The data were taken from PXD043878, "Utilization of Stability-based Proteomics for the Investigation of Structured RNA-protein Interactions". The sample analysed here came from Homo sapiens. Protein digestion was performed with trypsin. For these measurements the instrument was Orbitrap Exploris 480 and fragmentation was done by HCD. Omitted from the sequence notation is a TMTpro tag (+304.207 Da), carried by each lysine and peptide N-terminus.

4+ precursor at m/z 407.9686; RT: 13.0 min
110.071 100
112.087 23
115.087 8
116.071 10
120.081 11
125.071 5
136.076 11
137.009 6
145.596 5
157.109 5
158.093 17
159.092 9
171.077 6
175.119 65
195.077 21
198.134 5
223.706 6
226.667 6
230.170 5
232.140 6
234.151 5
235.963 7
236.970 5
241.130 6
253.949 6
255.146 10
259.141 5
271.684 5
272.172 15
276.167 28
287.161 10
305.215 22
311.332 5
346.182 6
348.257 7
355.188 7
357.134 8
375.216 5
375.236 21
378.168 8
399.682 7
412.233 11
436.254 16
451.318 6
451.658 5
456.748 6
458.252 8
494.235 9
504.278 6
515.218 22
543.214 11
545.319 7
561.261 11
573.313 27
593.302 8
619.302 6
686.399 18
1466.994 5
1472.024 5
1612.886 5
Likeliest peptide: MHIHSTNEVTR, probability 99%
Chemical formula: C62[13C]7H114N20[15N]2O21S | Theoretical neutral mass: 1627.8425 Da | Explained intensity: 54% | Cleavages seen: 8 of 10 | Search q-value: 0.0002 | Measured neutral mass: 1627.845 Da | Order taken from the database: S5-N7
Fragment assignments: immonium H at 110.071, y1 at 175.119, y2 at 276.167, b2 at 573.313, immonium R-NH3 at 112.087, intact tag at 305.215, y3 at 375.236, b3 at 686.399, y1-NH3 at 158.093, b1 at 436.254, b4++ at 412.233, b2++ at 287.161, a2 at 545.319, y4 at 504.278, b8-NH3++ at 619.302, y1-H2O at 157.109, y2-NH3 at 259.141